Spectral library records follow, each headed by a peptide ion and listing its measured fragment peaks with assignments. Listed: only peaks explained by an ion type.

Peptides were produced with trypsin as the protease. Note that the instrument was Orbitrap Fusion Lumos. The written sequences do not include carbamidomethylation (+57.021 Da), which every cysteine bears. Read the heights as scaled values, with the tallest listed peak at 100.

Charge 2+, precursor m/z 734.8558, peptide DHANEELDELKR
1) 110.071;10.3 (imm H)
2) 175.119;19.6 (y1)
3) 181.108;2.2 (internal-HA-CO)
4) 209.103;4.6 (internal-HA)
5) 225.098;17.3 (a2)
6) 231.096;1.7 (internal-EE-CO)
7) 235.082;8.4 (b2-H2O)
8) 241.082;3.8 (internal-EE-H2O)
9) 253.093;100.0 (b2)
10) 259.092;3.6 (internal-EE)
11) 303.213;2.4 (y2)
12) 306.120;9.2 (b3-H2O)
13) 324.129;30.0 (b3)
14) 410.179;1.8 (a4)
15) 416.299;5.5 (y3)
16) 420.165;1.8 (b4-H2O)
17) 438.170;6.8 (b4)
18) 539.224;1.6 (a5)
19) 545.340;21.8 (y4)
20) 567.213;6.5 (b5)
21) 660.369;9.1 (y5)
22) 668.341;2.6 (y11-H2O 2+)
23) 696.258;5.8 (b6)
24) 725.850;8.4 (precursor-H2O 2+)
25) 726.346;13.9 (precursor-NH3 2+)
26) 773.449;15.2 (y6)
27) 809.341;1.9 (b7)
28) 884.487;1.9 (y7-H2O)
29) 885.472;1.7 (y7-NH3)
30) 902.495;21.1 (y7)
31) 924.365;2.8 (b8)
32) 1013.525;6.4 (y8-H2O)
33) 1031.535;20.3 (y8)
34) 1053.410;2.3 (b9)
35) 1128.546;11.6 (y9-NH3)
36) 1145.576;55.1 (y9)
37) 1198.601;2.1 (y10-H2O)
38) 1199.589;11.8 (y10-NH3)
39) 1216.614;78.1 (y10)
40) 1353.674;25.2 (y11)
Reliability: almost certain, 99%

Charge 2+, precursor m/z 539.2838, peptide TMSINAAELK
1) 104.053;3.8 (imm M)
2) 129.102;4.2 (y1-H2O)
3) 130.086;1.7 (y1-NH3)
4) 147.113;5.2 (y1)
5) 173.128;7.0 (internal-SI-CO)
6) 186.087;2.9 (internal-NA)
7) 191.084;1.1 (internal-MS-CO)
8) 201.122;2.1 (internal-SI)
9) 205.100;67.4 (a2)
10) 219.078;2.1 (internal-MS)
11) 233.095;20.3 (b2)
12) 242.186;1.1 (y2-H2O)
13) 257.124;2.9 (internal-NAA)
14) 260.197;10.7 (y2)
15) 272.123;1.9 (internal-AAE)
16) 299.171;1.2 (internal-INA)
17) 302.116;8.8 (b3-H2O)
18) 315.166;4.3 (internal-SIN)
19) 320.127;8.1 (b3)
20) 371.229;6.1 (y3-H2O)
21) 385.206;1.2 (internal-AAEL)
22) 389.239;7.3 (y3)
23) 460.276;9.7 (y4)
24) 531.315;12.6 (y5)
25) 628.329;2.9 (y6-NH3)
26) 645.356;31.2 (y6)
27) 758.440;15.9 (y7)
28) 827.465;2.2 (y8-H2O)
29) 828.450;2.4 (y8-NH3)
30) 845.471;100.0 (y8)
31) 958.503;1.5 (y9-H2O)
32) 976.516;4.0 (y9)
Reliability: almost certain, 99%

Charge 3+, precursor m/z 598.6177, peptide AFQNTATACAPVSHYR
1) 101.071;9.6 (imm Q)
2) 120.081;27.2 (imm F)
3) 133.043;6.0 (imm C(cam))
4) 145.097;2.9 (internal-TA-CO)
5) 173.092;3.4 (internal-TA)
6) 175.118;3.6 (y1)
7) 191.118;31.3 (a2)
8) 198.087;2.7 (internal-NT-H2O)
9) 204.080;2.3 (internal-AC-CO)
10) 216.097;6.1 (internal-NT)
11) 219.112;7.6 (b2)
12) 225.097;2.4 (internal-SH)
13) 232.075;3.4 (internal-AC)
14) 243.108;4.0 (internal-QN)
15) 276.133;5.2 (internal-FQ)
16) 338.181;4.9 (y2)
17) 347.171;3.2 (b3)
18) 475.242;6.0 (y3)
19) 661.340;7.7 (y5)
20) 724.341;1.9 (y13 2+)
21) 741.367;4.0 (y6-NH3)
22) 758.393;100.0 (y6)
23) 829.430;32.5 (y7)
24) 972.432;1.8 (y8-NH3)
25) 989.459;37.8 (y8)
26) 1060.497;28.1 (y9)
27) 1161.544;27.5 (y10)
28) 1232.581;12.9 (b12)
29) 1315.615;4.7 (y12-H2O)
30) 1333.628;4.4 (y12)
31) 1430.655;6.1 (y13-NH3)
32) 1558.712;13.0 (y14-NH3)
Reliability: almost certain, 99%

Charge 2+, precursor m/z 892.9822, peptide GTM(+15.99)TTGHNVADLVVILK
1) 110.071;5.2 (imm H)
2) 129.102;20.4 (y1-H2O)
3) 130.086;15.5 (y1-NH3)
4) 147.113;37.3 (y1)
5) 185.165;5.5 (internal-LV-CO)
6) 213.160;6.3 (internal-LV)
7) 242.185;7.6 (y2-H2O)
8) 260.196;54.2 (y2)
9) 373.281;31.9 (y3)
10) 472.349;17.9 (y4)
11) 638.291;9.1 (b7-CH4SO)
12) 684.504;6.2 (y6)
13) 702.291;7.8 (b7)
14) 752.329;8.9 (b8-CH4SO)
15) 816.326;9.4 (b8)
16) 851.404;10.9 (b9-CH4SO)
17) 870.561;8.4 (y8)
18) 915.396;13.2 (b9)
19) 986.435;6.7 (b10)
20) 1037.460;32.3 (b11-CH4SO)
21) 1083.451;18.1 (b11-H2O)
22) 1083.673;14.2 (y10)
23) 1101.460;100.0 (b11)
24) 1150.546;38.5 (b12-CH4SO)
25) 1196.531;35.4 (b12-H2O)
26) 1214.544;96.5 (b12)
27) 1220.732;8.3 (y11)
28) 1249.613;37.6 (b13-CH4SO)
29) 1295.604;14.9 (b13-H2O)
30) 1313.612;53.2 (b13)
31) 1348.686;8.5 (b14-CH4SO)
32) 1378.795;5.5 (y13)
Reliability: almost certain, 99%

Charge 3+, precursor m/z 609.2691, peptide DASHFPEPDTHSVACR
1) 110.071;52.4 (imm H)
2) 120.080;12.6 (imm F)
3) 175.119;19.6 (y1)
4) 187.071;6.2 (b2)
5) 199.107;25.9 (internal-PE-CO)
6) 213.086;6.1 (internal-PD)
7) 225.098;11.9 (internal-SH)
8) 227.102;31.6 (internal-PE)
9) 239.114;8.6 (internal-TH)
10) 257.140;5.7 (internal-HF-CO)
11) 285.134;7.6 (internal-HF)
12) 356.173;6.2 (y6-H2O 2+)
13) 372.167;5.9 (internal-SHF)
14) 374.171;6.4 (internal-FPE)
15) 383.167;11.2 (a4)
16) 393.150;11.4 (b4-H2O)
17) 406.187;7.1 (y3)
18) 411.162;31.9 (b4)
19) 505.252;15.6 (y4)
20) 530.235;18.0 (a5)
21) 558.229;34.9 (b5)
22) 592.286;72.8 (y5)
23) 603.593;6.3 (precursor-NH3 3+)
24) 729.345;34.5 (y6)
25) 784.333;5.1 (b7)
26) 812.383;14.6 (y7-H2O)
27) 830.392;41.1 (y7)
28) 945.425;7.1 (y8)
29) 996.392;6.4 (b9)
30) 1024.461;21.9 (y9-H2O)
31) 1042.471;100.0 (y9)
32) 1153.508;18.9 (y10-H2O)
33) 1171.501;4.2 (y10)
34) 1268.570;31.4 (y11)
35) 1415.646;22.1 (y12)
Reliability: almost certain, 99%